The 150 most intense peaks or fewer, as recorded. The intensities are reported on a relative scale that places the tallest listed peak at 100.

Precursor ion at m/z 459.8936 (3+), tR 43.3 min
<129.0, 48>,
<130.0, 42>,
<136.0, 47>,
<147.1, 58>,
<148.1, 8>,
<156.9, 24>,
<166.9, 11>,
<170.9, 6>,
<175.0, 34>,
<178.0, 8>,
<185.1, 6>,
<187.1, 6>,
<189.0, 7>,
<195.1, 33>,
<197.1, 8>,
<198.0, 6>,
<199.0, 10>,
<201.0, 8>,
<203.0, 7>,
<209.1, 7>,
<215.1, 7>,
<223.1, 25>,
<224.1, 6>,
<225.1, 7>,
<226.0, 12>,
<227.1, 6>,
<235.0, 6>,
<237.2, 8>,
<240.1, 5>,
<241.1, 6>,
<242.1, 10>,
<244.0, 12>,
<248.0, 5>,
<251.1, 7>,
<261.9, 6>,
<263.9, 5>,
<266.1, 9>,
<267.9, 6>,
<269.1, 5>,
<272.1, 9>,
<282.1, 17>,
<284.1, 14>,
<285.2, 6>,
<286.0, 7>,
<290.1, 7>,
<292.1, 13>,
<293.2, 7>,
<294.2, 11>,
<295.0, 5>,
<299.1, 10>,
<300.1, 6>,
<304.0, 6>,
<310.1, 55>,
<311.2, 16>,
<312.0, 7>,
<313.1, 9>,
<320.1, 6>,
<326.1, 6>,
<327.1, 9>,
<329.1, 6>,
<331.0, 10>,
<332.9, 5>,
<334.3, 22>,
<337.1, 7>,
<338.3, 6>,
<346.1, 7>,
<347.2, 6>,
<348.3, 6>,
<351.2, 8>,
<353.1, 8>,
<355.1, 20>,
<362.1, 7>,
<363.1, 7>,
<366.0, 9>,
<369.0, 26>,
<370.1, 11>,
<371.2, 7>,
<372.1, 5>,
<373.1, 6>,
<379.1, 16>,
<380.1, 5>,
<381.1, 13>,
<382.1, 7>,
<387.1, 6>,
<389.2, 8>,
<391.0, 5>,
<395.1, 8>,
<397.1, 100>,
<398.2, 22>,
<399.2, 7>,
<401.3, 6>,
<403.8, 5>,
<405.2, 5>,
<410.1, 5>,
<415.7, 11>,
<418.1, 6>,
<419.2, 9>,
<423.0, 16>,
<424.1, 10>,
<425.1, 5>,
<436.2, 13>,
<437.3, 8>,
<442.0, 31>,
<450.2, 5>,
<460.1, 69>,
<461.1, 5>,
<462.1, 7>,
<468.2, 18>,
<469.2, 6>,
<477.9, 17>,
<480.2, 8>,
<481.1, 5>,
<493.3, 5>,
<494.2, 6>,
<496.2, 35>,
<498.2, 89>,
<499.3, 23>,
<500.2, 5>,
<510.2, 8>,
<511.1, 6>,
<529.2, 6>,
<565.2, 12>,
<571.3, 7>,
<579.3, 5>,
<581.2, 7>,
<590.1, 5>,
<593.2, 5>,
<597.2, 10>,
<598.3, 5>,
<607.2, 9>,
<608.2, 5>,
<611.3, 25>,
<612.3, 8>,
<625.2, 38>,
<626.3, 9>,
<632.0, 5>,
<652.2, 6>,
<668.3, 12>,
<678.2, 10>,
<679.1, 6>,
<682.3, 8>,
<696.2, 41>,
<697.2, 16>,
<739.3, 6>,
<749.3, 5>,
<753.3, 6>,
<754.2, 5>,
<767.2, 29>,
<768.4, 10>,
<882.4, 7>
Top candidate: DSGHVEAAITSYK
Certainty: 99%
Alternatives: n/a
Mods: none
Monoisotopic mass: 1376.6572 Da
Share of listed intensity explained: 41%
Bond coverage: 8 of 12
Order not shown by the fragments: D1-S2, G3-V5, T10-S11
Peaks accounted for: y1 147.1, y2 310.1, y4 498.2, y5 611.3, y6 682.3, y8 882.4, y8^2+ 442.0, b2 203.0, b5 496.2, b6 625.2, b6^2+ 313.1, b7 696.2, b8 767.2, y1-H2O 129.0, y4-H2O 480.2, b7-H2O 678.2, a2 175.0, a5 468.2, b4^2+ or y3^2+ 199.0, b4-H2O or y3-H2O 379.1, b4 or y3 397.1, b6-H2O or b12-H2O^2+ 607.2, Y immonium 136.0, y4 isotope 499.3, y5 isotope 612.3, b6 isotope 626.3, b7 isotope 697.2, b8 isotope 768.4

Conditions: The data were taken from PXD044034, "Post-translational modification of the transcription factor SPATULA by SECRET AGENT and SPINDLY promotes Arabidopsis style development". Organism: Arabidopsis thaliana. Sample details: material: inflorescence. The protease used was trypsin. The fragmentation method was HCD, and the measurements were made on Orbitrap Fusion. Low-resolution MS/MS; allow 0.5 m/z on fragment masses.